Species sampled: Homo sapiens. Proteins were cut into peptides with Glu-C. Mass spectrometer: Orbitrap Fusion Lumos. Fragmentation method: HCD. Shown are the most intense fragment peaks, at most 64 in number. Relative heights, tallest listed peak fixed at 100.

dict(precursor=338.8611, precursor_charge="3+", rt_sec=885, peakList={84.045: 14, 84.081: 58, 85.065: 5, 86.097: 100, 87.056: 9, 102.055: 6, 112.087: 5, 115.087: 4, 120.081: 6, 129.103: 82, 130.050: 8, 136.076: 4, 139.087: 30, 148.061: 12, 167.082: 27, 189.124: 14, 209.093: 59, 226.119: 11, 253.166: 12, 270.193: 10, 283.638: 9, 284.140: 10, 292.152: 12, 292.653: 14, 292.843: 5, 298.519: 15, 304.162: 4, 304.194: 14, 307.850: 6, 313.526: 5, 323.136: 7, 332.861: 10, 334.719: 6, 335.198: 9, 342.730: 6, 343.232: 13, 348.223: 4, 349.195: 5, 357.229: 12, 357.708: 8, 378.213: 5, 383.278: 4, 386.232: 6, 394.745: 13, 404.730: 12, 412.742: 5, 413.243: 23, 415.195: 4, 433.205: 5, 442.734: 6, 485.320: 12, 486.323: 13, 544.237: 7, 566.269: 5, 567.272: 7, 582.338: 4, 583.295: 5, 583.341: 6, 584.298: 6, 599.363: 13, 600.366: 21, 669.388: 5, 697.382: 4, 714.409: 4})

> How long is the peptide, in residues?
It contains 8 residues.

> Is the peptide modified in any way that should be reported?
No.

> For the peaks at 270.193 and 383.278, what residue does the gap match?
The separation is 113.085, consistent with leucine or isoleucine (L/I) at residue mass 113.084.

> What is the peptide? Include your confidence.
#1 IRLAQERE, 0.99

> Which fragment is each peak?
84.045 → imm. E-H2O
86.097 → imm. L/I
102.055 → imm. E
112.087 → imm. R-NH3
130.050 → y1-H2O
148.061 → y1
253.166 → b2-NH3
270.193 → b2
304.162 → y2
332.861 → parent-H2O³⁺
383.278 → b3
415.195 → y3-H2O
433.205 → y3
442.734 → y7-NH3²⁺
544.237 → y4-NH3

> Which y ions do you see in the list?
y1, y2 and y3.

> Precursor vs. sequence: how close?
Referenced to the computed m/z of 338.8612, the error is -0.3 ppm.

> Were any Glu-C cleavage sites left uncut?
Count: 1. Location: after E6.